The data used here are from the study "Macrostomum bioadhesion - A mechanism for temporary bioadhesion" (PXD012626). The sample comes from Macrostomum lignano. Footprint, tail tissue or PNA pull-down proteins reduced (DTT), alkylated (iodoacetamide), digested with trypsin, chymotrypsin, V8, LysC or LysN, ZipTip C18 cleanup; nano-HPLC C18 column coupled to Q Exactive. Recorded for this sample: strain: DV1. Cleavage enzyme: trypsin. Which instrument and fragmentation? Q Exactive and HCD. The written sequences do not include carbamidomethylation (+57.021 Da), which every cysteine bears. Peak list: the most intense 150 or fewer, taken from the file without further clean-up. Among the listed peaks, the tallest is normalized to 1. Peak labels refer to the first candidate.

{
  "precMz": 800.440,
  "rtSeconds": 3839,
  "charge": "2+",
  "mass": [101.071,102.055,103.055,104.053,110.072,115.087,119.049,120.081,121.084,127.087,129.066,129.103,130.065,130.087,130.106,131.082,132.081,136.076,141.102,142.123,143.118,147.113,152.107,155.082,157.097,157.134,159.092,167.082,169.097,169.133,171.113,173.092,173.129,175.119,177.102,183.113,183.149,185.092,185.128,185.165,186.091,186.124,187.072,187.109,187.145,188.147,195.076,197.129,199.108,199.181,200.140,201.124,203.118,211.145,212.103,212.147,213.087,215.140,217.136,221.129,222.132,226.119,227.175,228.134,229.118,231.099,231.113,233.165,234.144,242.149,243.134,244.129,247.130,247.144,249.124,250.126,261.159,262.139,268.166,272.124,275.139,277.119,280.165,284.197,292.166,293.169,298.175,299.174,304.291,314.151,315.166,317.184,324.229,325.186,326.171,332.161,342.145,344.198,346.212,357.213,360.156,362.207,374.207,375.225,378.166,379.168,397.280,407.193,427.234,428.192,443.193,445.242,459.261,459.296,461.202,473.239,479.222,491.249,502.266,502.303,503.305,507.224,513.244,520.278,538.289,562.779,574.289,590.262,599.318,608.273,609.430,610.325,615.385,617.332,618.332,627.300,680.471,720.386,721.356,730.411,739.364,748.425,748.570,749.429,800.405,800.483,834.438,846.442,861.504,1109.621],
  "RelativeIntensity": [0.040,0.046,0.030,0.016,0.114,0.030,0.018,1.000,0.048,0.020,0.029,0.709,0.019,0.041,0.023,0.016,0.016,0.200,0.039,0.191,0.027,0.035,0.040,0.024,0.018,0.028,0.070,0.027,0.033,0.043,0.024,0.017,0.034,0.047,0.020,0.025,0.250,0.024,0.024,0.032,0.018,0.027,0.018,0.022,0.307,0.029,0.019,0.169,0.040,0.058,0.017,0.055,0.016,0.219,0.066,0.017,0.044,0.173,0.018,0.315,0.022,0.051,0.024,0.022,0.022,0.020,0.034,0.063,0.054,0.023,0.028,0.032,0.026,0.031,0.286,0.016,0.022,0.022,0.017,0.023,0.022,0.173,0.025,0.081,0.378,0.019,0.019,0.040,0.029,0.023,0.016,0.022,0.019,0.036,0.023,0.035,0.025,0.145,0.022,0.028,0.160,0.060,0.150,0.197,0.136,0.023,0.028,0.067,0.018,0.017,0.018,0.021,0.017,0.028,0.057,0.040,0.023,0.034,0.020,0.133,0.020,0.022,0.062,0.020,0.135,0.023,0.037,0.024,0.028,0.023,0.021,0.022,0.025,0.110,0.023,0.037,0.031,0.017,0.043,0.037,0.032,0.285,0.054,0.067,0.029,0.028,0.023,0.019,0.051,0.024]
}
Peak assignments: [(102.055, "Imm-E"), (120.081, "Imm-F"), (121.084, "Imm-F+i"), (136.076, "Imm-Y"), (187.145, "a2"), (188.147, "a2+i"), (197.129, "b2-H2O"), (215.140, "b2"), (229.118, "y2-H2O"), (247.130, "y2"), (324.229, "LPI internal"), (344.198, "b3-H2O"), (357.213, "y3-H2O"), (360.156, "TFE-H2O internal"), (362.207, "b3"), (374.207, "PIY internal"), (375.225, "y3"), (378.166, "TFE internal"), (379.168, "TFE internal+i"), (407.193, "YKD internal"), (459.261, "TFLP internal"), (473.239, "b4-H2O"), (491.249, "b4"), (502.303, "PIYK internal"), (503.305, "PIYK internal+i"), (520.278, "y4-H2O"), (538.289, "y4"), (574.289, "b5-H2O"), (617.332, "PIYKD internal"), (618.332, "PIYKD internal+i"), (721.356, "b6-H2O"), (730.411, "y6-H2O"), (739.364, "b6"), (748.425, "y6"), (749.429, "y6+i"), (834.438, "b7-H2O"), (861.504, "y7"), (1109.621, "y9")]
Peptide matches:
* ITFETFLPIYKDL, probability 0.99
Explained intensity: 42% | Backbone bonds with an ion: 8 of 12 | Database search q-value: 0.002 | Peptide ends: one end was not made by the enzyme | Order not fixed by the main ion series: I1-T2, T5-F6, P8-I9, D12-L13